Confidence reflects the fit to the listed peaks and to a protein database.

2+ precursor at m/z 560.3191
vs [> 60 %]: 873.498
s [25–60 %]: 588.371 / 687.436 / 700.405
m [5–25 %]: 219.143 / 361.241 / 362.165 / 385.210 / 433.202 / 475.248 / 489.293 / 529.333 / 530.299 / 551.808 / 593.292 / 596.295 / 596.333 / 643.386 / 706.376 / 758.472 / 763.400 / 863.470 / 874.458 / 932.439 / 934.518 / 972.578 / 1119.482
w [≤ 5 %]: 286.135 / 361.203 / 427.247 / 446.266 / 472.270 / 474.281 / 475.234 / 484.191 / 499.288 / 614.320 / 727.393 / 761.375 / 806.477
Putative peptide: FVDAVVQTIK, 99%
Mass error: -8.8 ppm
Bond coverage: 7 of 9
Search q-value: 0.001
Residues the ladder does not order: T8-K10
Peaks accounted for: 361.241 = y3, 489.293 = y4, 588.371 = y5, 687.436 = y6, 758.472 = y7, 873.498 = y8, 972.578 = y9, 362.165 = b3, 433.202 = b4, 472.270 = y4-NH3, 551.808 = precursor-NH3(2+), 286.135 = VDA internal

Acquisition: Protein digestion was performed with trypsin.